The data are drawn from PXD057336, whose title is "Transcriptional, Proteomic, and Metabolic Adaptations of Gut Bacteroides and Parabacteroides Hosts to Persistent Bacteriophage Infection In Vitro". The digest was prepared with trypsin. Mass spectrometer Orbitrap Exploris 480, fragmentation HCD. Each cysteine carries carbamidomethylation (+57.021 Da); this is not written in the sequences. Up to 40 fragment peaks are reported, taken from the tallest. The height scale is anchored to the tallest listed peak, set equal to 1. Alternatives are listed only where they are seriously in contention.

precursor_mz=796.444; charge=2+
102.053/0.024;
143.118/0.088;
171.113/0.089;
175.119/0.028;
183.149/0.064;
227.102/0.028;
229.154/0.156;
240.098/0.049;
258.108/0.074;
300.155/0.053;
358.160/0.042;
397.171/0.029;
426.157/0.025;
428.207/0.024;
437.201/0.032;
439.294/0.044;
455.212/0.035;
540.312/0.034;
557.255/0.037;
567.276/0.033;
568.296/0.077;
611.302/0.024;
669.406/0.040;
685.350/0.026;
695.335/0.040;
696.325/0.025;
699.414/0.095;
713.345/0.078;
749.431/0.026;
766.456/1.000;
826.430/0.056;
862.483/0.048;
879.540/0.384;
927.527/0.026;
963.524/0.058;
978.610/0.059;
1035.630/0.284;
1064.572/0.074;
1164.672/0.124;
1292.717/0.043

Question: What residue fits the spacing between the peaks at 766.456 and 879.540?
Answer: The observed gap, 113.084, agrees with the residue mass of leucine or isoleucine (L/I), 113.084.

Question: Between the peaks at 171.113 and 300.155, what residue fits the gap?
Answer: Measured gap 129.042 versus residue mass 129.043: a match to glutamate (E).

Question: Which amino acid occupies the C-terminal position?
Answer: R (arginine).

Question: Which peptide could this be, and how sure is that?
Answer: GLEQEGVLPGPLNLR (prob. 0.99)

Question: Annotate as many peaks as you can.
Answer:
imm. E	102.053
a2	143.118
b2	171.113
y1	175.119
internal EQ-H2O	240.098
internal EQ	258.108
b3	300.155
b5	557.255
y6	669.406
a7	685.350
b7-H2O	695.335
b7-NH3	696.325
b7	713.345
y7-NH3	749.431
y7	766.456
b8	826.430
y8	879.540
y9	978.610
y10	1035.630
y11	1164.672

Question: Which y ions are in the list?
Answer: y1, y6, y7, y8, y9, y10 and y11.

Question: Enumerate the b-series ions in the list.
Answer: b2, b3, b5, b7 and b8.

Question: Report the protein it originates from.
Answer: L-serine dehydratase (DWW10_24890, A0A412XQ25, Bacteroides intestinalis), residues 177 to 191 (shared; other genes: 4).